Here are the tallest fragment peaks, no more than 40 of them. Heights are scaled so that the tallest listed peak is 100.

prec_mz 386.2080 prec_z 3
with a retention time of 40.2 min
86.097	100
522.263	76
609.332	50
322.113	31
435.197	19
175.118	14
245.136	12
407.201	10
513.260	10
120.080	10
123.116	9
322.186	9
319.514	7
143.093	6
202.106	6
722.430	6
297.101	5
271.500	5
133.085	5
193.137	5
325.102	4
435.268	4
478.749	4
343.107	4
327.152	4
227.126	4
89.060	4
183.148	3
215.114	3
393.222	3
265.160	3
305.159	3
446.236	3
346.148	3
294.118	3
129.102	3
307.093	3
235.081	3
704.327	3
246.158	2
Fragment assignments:
y1	175.12
y2	322.19
y3	435.27
y5	609.33
y8++	478.75
y9++	522.26
b4	435.20
y2-NH3	305.16
y9-H2O++	513.26
b7-H2O	704.33
a4	407.20
internal N[-17.0265]H	235.08
internal SN[-17.0265]H	322.11
L/I immonium	86.10
F immonium	120.08
Best candidate: LSN[-17.0265]HISSLFR - leaning, 75%
Observed mass: 1155.602 Da

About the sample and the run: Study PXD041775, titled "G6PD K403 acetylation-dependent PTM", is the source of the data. The analysed material came from Homo sapiens. Experimental condition: strain: HEK293T; material: immunoprecipitated Flag-tagged G6PD (gel band); extract: anti-Flag immunoprecipitation, in-gel tryptic digest. enzyme=trypsin. Spectra were acquired by HCD fragmentation; the instrument was Q Exactive.